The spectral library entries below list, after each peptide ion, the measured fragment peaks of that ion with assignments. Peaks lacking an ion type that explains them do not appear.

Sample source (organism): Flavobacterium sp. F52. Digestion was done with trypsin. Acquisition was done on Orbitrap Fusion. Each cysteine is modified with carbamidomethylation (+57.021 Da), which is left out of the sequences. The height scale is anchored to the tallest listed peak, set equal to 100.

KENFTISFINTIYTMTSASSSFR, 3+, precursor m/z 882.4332
-----
(409.218 : 10) y3
(496.253 : 19) y4
(540.788 : 11) b9^2
(583.280 : 50) y5
(619.280 : 18) y11^2
(639.326 : 38) b11-18^2
(639.827 : 50) b11-17^2
(648.332 : 45) b11^2
(654.319 : 52) y6
(695.871 : 39) b12-18^2
(704.876 : 19) b12^2
(733.384 : 25) b6
(741.349 : 70) y7
(827.928 : 9) b14-18^2
(828.424 : 18) b14-17^2
(836.926 : 16) b14^2
(842.397 : 100) y8
(876.427 : 13) precursor-18^3
(967.491 : 16) b8
(973.440 : 40) y9
(1074.484 : 40) y10
(1080.563 : 13) b9
(1237.550 : 37) y11
-----
Posterior probability: 0.99

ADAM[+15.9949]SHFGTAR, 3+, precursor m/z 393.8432
-----
(330.174 : 5) y3-17
(344.681 : 10) y6^2
(379.190 : 9) y7-18^2
(388.194 : 17) y7^2
(404.224 : 46) y4
(429.714 : 13) y8-64^2
(452.711 : 5) y8-18^2
(461.713 : 14) y8^2
(465.230 : 13) y9-64^2
(497.232 : 15) y9^2
(522.744 : 31) y10-64^2
(534.264 : 7) y5-17
(551.292 : 100) y5
(554.744 : 14) y10^2
(688.350 : 35) y6
(775.378 : 40) y7
-----
Posterior probability: 0.99

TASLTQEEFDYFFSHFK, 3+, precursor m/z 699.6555
-----
(242.114 : 20) b3-18
(260.126 : 18) b3
(263.100 : 18) internal FD
(302.168 : 16) internal SLT
(518.273 : 36) y4
(545.748 : 23) y8^2
(665.344 : 65) y5
(693.642 : 19) precursor-18^3
(713.345 : 22) b7-18
(748.331 : 18) y11^2
(803.843 : 16) y12-17^2
(804.349 : 19) y12-17^2 iso1
(812.405 : 81) y6
(862.881 : 34) y13^2
(919.417 : 35) y14^2
(954.423 : 30) y15-17^2
(962.941 : 70) y15^2
(963.441 : 100) y15^2 iso1
(975.470 : 39) y7
(998.450 : 19) y16^2
(1090.498 : 27) y8
-----
Posterior probability: 0.99

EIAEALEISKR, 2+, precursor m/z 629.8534
-----
(215.142 : 17) a2
(225.125 : 11) b2-18
(243.134 : 11) b2
(314.172 : 30) b3
(373.232 : 9) y6^2
(390.244 : 34) y3
(425.204 : 15) b4-18
(443.215 : 11) b4
(496.236 : 14) b5-18
(503.328 : 41) y4
(508.788 : 27) y9^2
(514.247 : 8) b5
(565.332 : 8) y10^2
(615.344 : 8) y5-17
(620.846 : 56) precursor-18^2
(632.371 : 89) y5
(745.454 : 82) y6
(816.488 : 100) y7
(945.534 : 64) y8
(998.565 : 8) y9-18
(1016.567 : 86) y9
-----
Posterior probability: 0.99

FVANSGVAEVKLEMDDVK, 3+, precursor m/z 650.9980
-----
(219.152 : 9) a2
(246.182 : 6) y2
(247.144 : 6) b2
(318.180 : 3) b3
(361.206 : 3) y3
(476.233 : 4) y4
(607.273 : 7) y5
(638.818 : 5) y11^2
(645.322 : 3) precursor-17^3
(688.358 : 3) y12^2
(716.865 : 9) y13^2
(736.311 : 4) y6
(751.380 : 2) y14-18^2
(760.384 : 13) y14^2
(817.405 : 15) y15^2
(817.904 : 20) y15^2 iso1
(843.920 : 3) y16-18^2
(849.399 : 7) y7
(852.922 : 100) y16^2
(902.455 : 9) y17^2
(977.495 : 6) y8
-----
Posterior probability: 0.99

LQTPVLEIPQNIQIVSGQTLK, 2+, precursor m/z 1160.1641
-----
(343.196 : 5) b3
(439.254 : 5) internal PVLE
(521.310 : 2) b5-18
(539.322 : 12) b5
(546.317 : 3) y5
(552.339 : 3) internal PVLEI
(633.354 : 8) y6
(652.398 : 21) b6
(732.430 : 5) y7
(763.434 : 9) b7-18
(764.420 : 3) b7-17
(781.445 : 43) b7
(845.504 : 4) y8
(876.516 : 7) b8-18
(894.526 : 100) b8
(973.566 : 2) y9
(974.571 : 3) y9 iso1
(989.071 : 32) y18^2
(1039.592 : 29) y19^2
(1151.157 : 8) precursor-18^2
(1151.655 : 22) precursor-17^2
(1425.808 : 12) y13
-----
Posterior probability: 0.99